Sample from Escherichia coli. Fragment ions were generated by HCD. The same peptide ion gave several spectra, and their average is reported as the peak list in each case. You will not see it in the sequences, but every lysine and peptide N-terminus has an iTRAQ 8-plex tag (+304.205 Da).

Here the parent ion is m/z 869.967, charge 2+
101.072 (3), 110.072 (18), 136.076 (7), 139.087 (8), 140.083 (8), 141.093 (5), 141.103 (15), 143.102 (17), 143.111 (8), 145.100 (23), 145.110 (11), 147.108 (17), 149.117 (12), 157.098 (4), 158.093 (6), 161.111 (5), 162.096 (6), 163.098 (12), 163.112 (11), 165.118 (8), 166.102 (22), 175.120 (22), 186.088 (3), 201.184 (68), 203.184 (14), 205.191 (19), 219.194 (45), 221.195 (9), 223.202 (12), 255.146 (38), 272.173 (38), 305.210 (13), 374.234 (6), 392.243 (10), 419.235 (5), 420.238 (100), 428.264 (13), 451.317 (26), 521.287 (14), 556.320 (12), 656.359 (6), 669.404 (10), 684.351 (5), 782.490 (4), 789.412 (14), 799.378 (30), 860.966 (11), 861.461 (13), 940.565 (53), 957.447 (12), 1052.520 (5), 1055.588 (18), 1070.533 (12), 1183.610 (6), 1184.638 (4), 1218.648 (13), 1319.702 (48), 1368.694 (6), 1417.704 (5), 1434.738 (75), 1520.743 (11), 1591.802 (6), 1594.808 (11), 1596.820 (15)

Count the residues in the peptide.
Residues: 13.

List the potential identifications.
DTYDASLLQGVPR
Estimated confidence: near certain, 99%
Runners-up: none close

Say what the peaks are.
175.12 y1, 272.17 y2, 428.26 y4, 556.32 y5, 669.40 y6, 782.49 y7, 940.57 y9, 1055.59 y10, 1218.65 y11, 1319.70 y12, 420.24 b1, 521.29 b2, 684.35 b3, 799.38 b4, 957.45 b6, 1070.53 b7, 1183.61 b8, 1368.69 b10, 158.09 y1-NH3, 255.15 y2-NH3, 1052.52 b7-H2O, 392.24 a1, 656.36 a3, 860.97 precursor-H2O(2+), 861.46 precursor-NH3(2+), 157.10 internal GV, 186.09 internal QG, 101.07 Q immonium, 136.08 Y immonium, 305.21 tag ion

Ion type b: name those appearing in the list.
b1, b2, b3, b4, b6, b7, b8 and b10.

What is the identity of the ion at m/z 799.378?
Identity of m/z 799.378: b4 - the first 4 residues (DTYD), charge 1+.

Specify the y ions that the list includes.
y1, y2, y4, y5, y6, y7, y9, y10, y11 and y12.

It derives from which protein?
NADPH-dependent 7-cyano-7-deazaguanine reductase (queF, Q46920), residues 23 to 35.